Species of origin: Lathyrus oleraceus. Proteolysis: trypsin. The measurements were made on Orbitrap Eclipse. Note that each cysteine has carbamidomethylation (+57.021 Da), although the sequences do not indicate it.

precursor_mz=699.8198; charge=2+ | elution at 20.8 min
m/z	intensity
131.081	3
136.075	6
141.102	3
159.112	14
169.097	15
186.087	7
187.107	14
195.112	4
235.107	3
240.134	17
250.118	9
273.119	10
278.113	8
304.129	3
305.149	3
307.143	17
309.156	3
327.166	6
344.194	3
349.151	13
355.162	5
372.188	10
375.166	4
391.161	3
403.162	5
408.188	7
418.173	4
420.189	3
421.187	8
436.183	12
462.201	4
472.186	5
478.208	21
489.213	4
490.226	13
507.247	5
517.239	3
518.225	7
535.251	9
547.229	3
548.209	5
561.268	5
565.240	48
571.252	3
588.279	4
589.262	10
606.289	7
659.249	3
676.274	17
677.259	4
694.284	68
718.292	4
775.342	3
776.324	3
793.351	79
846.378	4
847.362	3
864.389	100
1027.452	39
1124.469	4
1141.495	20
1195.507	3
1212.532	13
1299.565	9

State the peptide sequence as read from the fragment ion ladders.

The uncharged mass of the precursor at m/z 699.8198 (2+) is 1397.625 Da.

y series, reading in from the C-terminus, initial value water plus a proton (19.018):
y2 307.143: +288.125 = perhaps C(+57.02) + K (order unknown)
y3 421.187: +114.044 = N
y4 478.208: +57.021 = G
y5 565.240: +87.032 = S
y6 694.284: +129.044 = E
y7 793.351: +99.067 = V
y8 864.389: +71.038 = A
y9 1027.452: +163.063 = Y
y10 1141.495: +114.043 = N
y11 1212.532: +71.037 = A
y12 1299.565: +87.033 = S
Last y -> MH+ (whole peptide): 99.07 = V

Starting from a proton (1.007), the b series reads from the N-terminus:
b2 187.107: +186.100 = perhaps S + V (order unknown)
b4 372.188: +185.081 = perhaps A + N, or G + Q (order unknown)
b5 535.251: +163.063 = Y
b6 606.289: +71.038 = A

These singly charged ions give only part of the sequence: VSANYAVESGN<gap 288.125>.

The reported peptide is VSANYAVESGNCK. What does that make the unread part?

- C[Carbamidomethyl]K: calculated 288.126, observed 288.125
Calculated mass 1397.625 Da; observed 1397.625 Da.

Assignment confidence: 0.99
Fragment matches: 307.14 y2, 421.19 y3, 478.21 y4, 565.24 y5, 694.28 y6, 793.35 y7, 864.39 y8, 1027.45 y9, 1141.50 y10, 571.25 y10²⁺, 1212.53 y11, 1299.57 y12, 187.11 b2, 372.19 b4, 535.25 b5, 606.29 b6, 547.23 y5-H2O, 548.21 y5-NH3, 676.27 y6-H2O, 677.26 y6-NH3, 775.34 y7-H2O, 776.32 y7-NH3, 846.38 y8-H2O, 847.36 y8-NH3, 1124.47 y10-NH3, 1195.51 y11-NH3, 169.10 b2-H2O, 240.13 b3-H2O, 355.16 b4-NH3, 517.24 b5-H2O, 518.23 b5-NH3, 588.28 b6-H2O, 589.26 b6-NH3, 159.11 a2, 344.19 a4, 186.09 AN internal, 235.11 YA internal, 250.12 NY-CO internal, 273.12 SAN internal, 278.11 NY internal, 349.15 ANY internal, 420.19 ANYA internal, 436.18 SANY internal, 136.08 imm Y